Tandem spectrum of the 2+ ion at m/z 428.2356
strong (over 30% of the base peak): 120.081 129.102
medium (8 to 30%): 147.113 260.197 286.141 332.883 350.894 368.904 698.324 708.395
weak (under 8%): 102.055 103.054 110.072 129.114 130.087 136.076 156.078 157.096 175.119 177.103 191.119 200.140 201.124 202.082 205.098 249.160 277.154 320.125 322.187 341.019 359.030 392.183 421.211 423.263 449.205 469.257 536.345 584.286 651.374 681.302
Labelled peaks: 120.081 = imm F; 129.102 = y1-H2O; 130.087 = y1-NH3; 136.076 = imm Y; 147.113 = y1; 177.103 = a2; 205.098 = b2; 249.160 = internal LY-CO; 260.197 = y2; 277.154 = internal LY; 286.141 = internal GDL; 320.125 = b3; 392.183 = internal DLY; 423.263 = y3; 449.205 = internal GDLY; 536.345 = y4; 651.374 = y5; 708.395 = y6
Peptide: FGDLYIK, 99%
Molecular formula: C42H62N8O11 | Cleavages seen: 6 of 6 | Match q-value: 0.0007 | Stretches of unproven order: none

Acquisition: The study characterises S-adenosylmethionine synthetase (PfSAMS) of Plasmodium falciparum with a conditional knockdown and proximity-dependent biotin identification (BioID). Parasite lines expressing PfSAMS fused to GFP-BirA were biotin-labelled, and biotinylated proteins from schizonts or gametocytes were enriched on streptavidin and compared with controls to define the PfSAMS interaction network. Experimental condition: organism: Plasmodium falciparum; strain: NF54; extract: streptavidin pull-down of biotinylated proteins; method: nanoLC-MS/MS Orbitrap Exploris 480 DDA positive mode. The proteins had been digested by trypsin. Fragmentation was done with HCD.